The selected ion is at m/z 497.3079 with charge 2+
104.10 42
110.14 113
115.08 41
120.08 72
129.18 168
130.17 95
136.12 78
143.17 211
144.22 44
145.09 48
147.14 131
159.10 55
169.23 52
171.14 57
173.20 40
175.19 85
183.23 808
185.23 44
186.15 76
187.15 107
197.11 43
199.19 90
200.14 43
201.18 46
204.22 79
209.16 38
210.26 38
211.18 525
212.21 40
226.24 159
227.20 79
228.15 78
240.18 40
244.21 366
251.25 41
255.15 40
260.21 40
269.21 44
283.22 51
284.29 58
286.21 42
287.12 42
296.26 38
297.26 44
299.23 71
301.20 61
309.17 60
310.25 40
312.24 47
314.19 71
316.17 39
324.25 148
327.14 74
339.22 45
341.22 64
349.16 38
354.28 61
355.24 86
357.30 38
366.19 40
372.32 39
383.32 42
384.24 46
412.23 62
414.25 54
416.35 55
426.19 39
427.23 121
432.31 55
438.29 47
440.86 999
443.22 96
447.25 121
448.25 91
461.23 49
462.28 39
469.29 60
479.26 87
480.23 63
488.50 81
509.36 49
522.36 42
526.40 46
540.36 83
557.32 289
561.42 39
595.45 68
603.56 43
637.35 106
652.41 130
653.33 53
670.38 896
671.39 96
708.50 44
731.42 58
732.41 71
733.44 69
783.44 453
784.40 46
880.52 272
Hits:
1. IPILNAQPK: 99%
Mods: none
Theoretical neutral mass: 992.6019 Da
Precursor error: -0.6 ppm
Bond coverage: 8 of 8
Source protein: Uncharacterized protein (SPN3US_0055, G5DEE8)
Position in protein: 174-182
Fragment ions: 129.18 y1-H2O, 147.14 y1, 183.23 a2, 211.18 b2, 226.24 y2-H2O, 244.21 y2, 296.26 a3, 324.25 b3, 355.24 y3-NH3, 372.32 y3, 440.86 y8++, 443.22 y4, 488.50 precursor-H2O++, 540.36 y5-NH3, 557.32 y5, 652.41 y6-H2O, 670.38 y6, 671.39 y6 iso1, 732.41 b7-H2O, 783.44 y7, 784.40 y7 iso1, 880.52 y8

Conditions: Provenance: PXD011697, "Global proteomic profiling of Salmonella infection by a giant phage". Sample species: Salmonella phage SPN3US. Sample details: material: cells; medium: M9CA medium with glucose. The protein sample was treated with trypsin for digestion. Analysis was carried out on Orbitrap Fusion Lumos. Fragments were measured at unit resolution, so match them within 0.5 m/z.